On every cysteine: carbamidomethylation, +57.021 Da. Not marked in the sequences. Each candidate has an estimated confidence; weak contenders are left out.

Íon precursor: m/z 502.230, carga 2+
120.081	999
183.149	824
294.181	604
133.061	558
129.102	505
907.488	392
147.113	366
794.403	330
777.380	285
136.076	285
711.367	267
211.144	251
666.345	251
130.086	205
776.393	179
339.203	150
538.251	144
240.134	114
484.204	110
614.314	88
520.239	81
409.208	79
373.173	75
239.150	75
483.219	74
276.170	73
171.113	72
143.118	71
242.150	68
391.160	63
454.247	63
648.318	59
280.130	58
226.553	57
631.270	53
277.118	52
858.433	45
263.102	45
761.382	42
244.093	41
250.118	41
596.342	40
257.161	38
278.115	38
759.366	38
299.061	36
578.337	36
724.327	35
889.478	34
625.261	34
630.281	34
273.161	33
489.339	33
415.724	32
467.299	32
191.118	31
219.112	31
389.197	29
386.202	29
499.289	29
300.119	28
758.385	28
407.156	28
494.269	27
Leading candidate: unassigned
Neutral mass: 1002.445 Da

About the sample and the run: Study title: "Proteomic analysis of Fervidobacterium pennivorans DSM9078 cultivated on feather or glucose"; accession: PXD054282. Organism(s): Fervidobacterium pennivorans DSM 9078. Sample conditions: strain: DSM 9078; genome: CP003260. enzyme=trypsin. Instrument for these spectra: Orbitrap Exploris 480.